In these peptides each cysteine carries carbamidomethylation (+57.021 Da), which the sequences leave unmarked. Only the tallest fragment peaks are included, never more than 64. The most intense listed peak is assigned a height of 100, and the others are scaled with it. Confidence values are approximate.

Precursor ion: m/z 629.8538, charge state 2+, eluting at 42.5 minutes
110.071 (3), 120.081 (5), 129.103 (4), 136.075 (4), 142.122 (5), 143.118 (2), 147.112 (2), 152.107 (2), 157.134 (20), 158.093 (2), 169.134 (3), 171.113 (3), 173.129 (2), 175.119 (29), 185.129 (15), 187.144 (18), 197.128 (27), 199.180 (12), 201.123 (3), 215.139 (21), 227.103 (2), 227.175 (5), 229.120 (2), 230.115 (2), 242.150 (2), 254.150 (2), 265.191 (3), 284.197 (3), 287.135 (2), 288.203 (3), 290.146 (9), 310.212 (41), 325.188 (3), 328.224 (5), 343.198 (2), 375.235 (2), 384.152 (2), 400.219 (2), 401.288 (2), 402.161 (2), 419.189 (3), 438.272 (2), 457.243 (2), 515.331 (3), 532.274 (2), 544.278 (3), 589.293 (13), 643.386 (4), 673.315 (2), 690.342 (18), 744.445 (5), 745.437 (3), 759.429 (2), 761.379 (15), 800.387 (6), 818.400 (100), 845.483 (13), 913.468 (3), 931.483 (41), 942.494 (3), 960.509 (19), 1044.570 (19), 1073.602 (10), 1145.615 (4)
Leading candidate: LTLLGATGIEDR (firm, 99%)
Modifications: none
Elemental formula: C54H95N15O19
Calculated monoisotopic mass: 1257.6929 Da
Precursor error: +0.1 ppm
Intensity explained: 72%
Precursor neutral mass: 1257.693 Da
Order taken from the database: none
Fragment annotation:
  175.119 y1
  290.146 y2
  419.189 y3
  532.274 y4
  589.293 y5
  690.342 y6
  761.379 y7
  818.400 y8
  931.483 y9
  1044.570 y10
  1145.615 y11
  215.139 b2
  328.224 b3
  158.093 y1-NH3
  402.161 y3-NH3
  673.315 y6-NH3
  800.387 y8-H2O
  913.468 y9-H2O
  457.243 y9-H2O^2+
  197.128 b2-H2O
  310.212 b3-H2O
  187.144 a2
  143.118 internal LG-CO
  171.113 internal LG
  199.180 internal LL-CO
  227.175 internal LL
  230.115 internal GAT
  242.150 internal LGA
  284.197 internal LLG
  287.135 internal GATG
  343.198 internal LGAT

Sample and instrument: Sample details: run type: standard. The technique used to fragment the peptides was HCD. The peptides are synthetic standards.